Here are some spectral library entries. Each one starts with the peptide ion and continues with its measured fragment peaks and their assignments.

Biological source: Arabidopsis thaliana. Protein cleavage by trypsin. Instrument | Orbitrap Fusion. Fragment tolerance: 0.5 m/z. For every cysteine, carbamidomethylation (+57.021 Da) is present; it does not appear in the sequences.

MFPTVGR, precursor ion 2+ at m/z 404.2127
pic 120.48 / 7
pic 132.41 / 4
pic 158.40 / 3
pic 171.43 / 5
pic 175.42 / 6 = y1
pic 199.43 / 5
pic 206.35 / 24
pic 232.41 / 4 = y2
pic 251.34 / 64 = a2
pic 252.25 / 8
pic 265.42 / 59 = y5^2
pic 279.29 / 6 = b2
pic 306.92 / 2
pic 314.33 / 3 = y3-17
pic 331.37 / 14 = y3
pic 332.68 / 5
pic 338.75 / 2
pic 372.37 / 2
pic 432.36 / 30 = y4
pic 433.32 / 6 = y4+i
pic 442.36 / 4
pic 485.43 / 3
pic 508.39 / 2
pic 511.42 / 7 = y5-18
pic 512.39 / 6
pic 529.39 / 100 = y5
pic 530.30 / 27 = y5+i
pic 531.33 / 2
pic 676.43 / 6 = y6
pic 677.41 / 2 = y6+i
Confidence: 99%

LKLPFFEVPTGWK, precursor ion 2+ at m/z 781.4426
pic 129.10 / 54 = y1-18
pic 130.16 / 17
pic 136.09 / 21
pic 147.17 / 16 = y1
pic 187.27 / 22
pic 197.11 / 16
pic 215.21 / 16
pic 242.26 / 65 = b2
pic 243.34 / 14
pic 270.28 / 44
pic 300.28 / 16
pic 337.32 / 25 = b3-18
pic 338.35 / 14
pic 355.30 / 56 = b3
pic 356.28 / 14 = b3+i
pic 588.41 / 36 = y5
pic 604.59 / 48 = y10^2
pic 660.74 / 23 = y11^2
pic 661.59 / 27
pic 759.64 / 14
pic 760.55 / 17
pic 772.80 / 31 = prec-18^2
pic 776.48 / 20
pic 816.64 / 16 = y7
pic 854.69 / 16
pic 869.39 / 14
pic 928.66 / 22
pic 947.66 / 16
pic 956.79 / 49
pic 957.65 / 16
pic 963.50 / 19 = y8
pic 964.56 / 14 = y8+i
pic 1012.88 / 15
pic 1034.68 / 13
pic 1047.53 / 13
pic 1207.61 / 100 = y10
pic 1208.62 / 92 = y10+i
pic 1209.60 / 38
pic 1320.75 / 20 = y11
pic 1321.74 / 24
Confidence: 99%

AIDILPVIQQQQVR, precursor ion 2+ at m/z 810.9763
pic 129.27 / 4
pic 136.15 / 4
pic 157.16 / 5
pic 185.22 / 8 = b2
pic 197.24 / 4
pic 199.29 / 5
pic 201.35 / 6
pic 227.37 / 4
pic 229.25 / 5
pic 272.31 / 5 = a3
pic 300.31 / 27 = b3
pic 301.35 / 3
pic 342.31 / 6
pic 385.36 / 15 = a4 or y3-17
pic 413.34 / 40 = b4
pic 414.33 / 7 = b4+i
pic 498.43 / 7 = a5
pic 526.45 / 9 = b5
pic 527.57 / 6
pic 548.60 / 23 = y9^2
pic 605.18 / 7 = y10^2
pic 658.42 / 5 = y5
pic 758.68 / 5
pic 786.54 / 8 = y6
pic 792.59 / 4
pic 805.41 / 4
pic 856.75 / 7
pic 857.60 / 4
pic 899.60 / 8 = y7
pic 900.63 / 3 = y7+i
pic 938.68 / 4
pic 981.85 / 6
pic 1053.61 / 11
pic 1054.61 / 6
pic 1079.88 / 6
pic 1095.74 / 100 = y9
pic 1096.69 / 57 = y9+i
pic 1167.62 / 4
pic 1208.84 / 12 = y10
pic 1209.82 / 9 = y10+i
Confidence: 99%